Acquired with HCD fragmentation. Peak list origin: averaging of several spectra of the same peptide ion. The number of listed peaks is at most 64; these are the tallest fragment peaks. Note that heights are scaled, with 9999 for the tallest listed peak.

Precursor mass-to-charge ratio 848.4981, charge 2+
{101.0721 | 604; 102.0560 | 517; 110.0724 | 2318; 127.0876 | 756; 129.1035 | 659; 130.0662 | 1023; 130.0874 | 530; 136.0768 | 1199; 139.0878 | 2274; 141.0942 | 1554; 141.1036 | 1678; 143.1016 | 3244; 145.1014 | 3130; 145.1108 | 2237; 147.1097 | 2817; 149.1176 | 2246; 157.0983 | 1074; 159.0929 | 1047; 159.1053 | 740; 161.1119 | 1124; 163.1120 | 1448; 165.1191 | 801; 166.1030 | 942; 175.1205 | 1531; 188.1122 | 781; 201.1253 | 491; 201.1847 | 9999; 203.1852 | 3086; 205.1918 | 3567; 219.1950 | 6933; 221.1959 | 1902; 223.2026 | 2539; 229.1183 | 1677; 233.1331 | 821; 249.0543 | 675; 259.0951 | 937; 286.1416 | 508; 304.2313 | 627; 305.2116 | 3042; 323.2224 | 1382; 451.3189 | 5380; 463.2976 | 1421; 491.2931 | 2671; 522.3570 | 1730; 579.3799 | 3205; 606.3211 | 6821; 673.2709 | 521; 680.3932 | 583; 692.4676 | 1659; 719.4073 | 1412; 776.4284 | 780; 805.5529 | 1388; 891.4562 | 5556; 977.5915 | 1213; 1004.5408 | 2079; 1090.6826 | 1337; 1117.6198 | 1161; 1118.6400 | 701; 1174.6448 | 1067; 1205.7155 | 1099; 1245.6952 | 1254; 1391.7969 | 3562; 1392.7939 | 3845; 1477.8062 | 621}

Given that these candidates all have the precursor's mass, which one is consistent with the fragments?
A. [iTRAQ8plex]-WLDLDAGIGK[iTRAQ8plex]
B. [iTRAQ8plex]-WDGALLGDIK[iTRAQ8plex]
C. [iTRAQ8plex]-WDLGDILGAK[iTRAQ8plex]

The answer is [iTRAQ8plex]-WDLGDILGAK[iTRAQ8plex], option C. b and y ions that find a matching peak: 6 for A, 6 for B and 17 for C.

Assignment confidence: 99%
Labelled peaks:
606.32 b2
891.46 b5
451.32 y1
579.38 y3
305.21 tag ion
491.29 b1
1004.54 b6
522.36 y2
692.47 y4
463.30 a1
719.41 b3
805.55 y5
1090.68 y8
1245.70 b9
977.59 y7
1117.62 b7
1205.72 y9
1174.64 b8
159.09 imm W
776.43 b4
1118.64 b7 isotope
286.14 internal-DLG